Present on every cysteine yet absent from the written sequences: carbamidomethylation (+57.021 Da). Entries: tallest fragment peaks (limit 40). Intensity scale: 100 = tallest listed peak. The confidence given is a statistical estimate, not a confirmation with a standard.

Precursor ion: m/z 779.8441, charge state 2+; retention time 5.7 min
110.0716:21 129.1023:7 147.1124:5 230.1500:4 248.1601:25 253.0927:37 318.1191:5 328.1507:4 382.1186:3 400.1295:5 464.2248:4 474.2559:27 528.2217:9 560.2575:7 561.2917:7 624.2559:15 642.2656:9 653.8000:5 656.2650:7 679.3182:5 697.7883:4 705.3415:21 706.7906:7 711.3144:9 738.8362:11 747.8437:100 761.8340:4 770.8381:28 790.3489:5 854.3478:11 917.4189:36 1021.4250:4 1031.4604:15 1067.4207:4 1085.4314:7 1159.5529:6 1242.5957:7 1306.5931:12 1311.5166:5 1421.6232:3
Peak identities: 110.0716 (imm H) | 129.1023 (y1-H2O) | 147.1124 (y1) | 230.1500 (y2-H2O) | 248.1601 (y2) | 253.0927 (b2) | 328.1507 (int(PET)) | 382.1186 (b3-H2O) | 400.1295 (b3) | 464.2248 (b4-CH4SO) | 474.2559 (y4) | 528.2217 (b4) | 561.2917 (y5) | 624.2559 (b5-H2O) | 642.2656 (b5) | 653.8000 (y12++) | 656.2650 (b12++) | 679.3182 (y13-CH4SO++) | 697.7883 (b13-H2O++) | 705.3415 (y7) | 706.7906 (b13++) | 711.3144 (y13++) | 747.8437 (p-CH4SO++) | 770.8381 (p-H2O++) | 790.3489 (b7-CH4SO) | 854.3478 (b7) | 917.4189 (y9) | 1031.4604 (y10) | 1067.4207 (b10-H2O) | 1085.4314 (b10) | 1159.5529 (y11) | 1242.5957 (y12-CH4SO) | 1306.5931 (y12) | 1311.5166 (b12) | 1421.6232 (y13)
Candidate peptides:
- HDM(ox)KNPDGSSPETK (99%)
Modifications: oxidation on M3; Molecular formula: C62H99N19O26S; Matched intensity: 94%; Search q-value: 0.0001

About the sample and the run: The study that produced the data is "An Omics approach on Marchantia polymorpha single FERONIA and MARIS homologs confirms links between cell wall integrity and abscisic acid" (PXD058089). Organism of origin: Marchantia polymorpha. Enzymatic digestion was performed using trypsin. MS/MS on Q Exactive Plus, fragmentation by HCD.